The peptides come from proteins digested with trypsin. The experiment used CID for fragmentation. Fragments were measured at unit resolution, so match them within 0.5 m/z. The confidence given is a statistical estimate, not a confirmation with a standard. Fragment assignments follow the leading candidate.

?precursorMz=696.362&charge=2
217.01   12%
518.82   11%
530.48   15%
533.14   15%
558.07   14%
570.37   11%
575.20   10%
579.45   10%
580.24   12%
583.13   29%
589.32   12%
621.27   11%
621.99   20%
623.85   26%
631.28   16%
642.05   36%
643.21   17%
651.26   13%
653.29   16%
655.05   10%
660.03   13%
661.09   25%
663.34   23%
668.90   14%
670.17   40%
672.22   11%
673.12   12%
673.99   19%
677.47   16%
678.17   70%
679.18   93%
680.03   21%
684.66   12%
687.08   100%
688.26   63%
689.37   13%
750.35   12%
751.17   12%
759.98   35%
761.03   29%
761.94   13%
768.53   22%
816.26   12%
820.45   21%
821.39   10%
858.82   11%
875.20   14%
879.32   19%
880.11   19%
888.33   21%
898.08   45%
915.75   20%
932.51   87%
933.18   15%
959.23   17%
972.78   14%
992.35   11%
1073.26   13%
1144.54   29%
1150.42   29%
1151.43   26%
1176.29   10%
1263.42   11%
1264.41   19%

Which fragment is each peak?
663.34 -> y5, 750.35 -> y6 +S, 879.32 -> y7 +E, 992.35 -> y8 +I, 1150.42 -> y10 +SA, 1263.42 -> y11 +L, 642.05 -> b6, 217.01 -> y2-17, 687.08 -> p-18(2+), 643.21 -> b6 isotope, 1151.43 -> y10 isotope

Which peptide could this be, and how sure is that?
* KLSAIESWENSK	99%

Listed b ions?
b6.

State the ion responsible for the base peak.
It is p-18(2+) at m/z 687.08: the whole peptide after loss of water.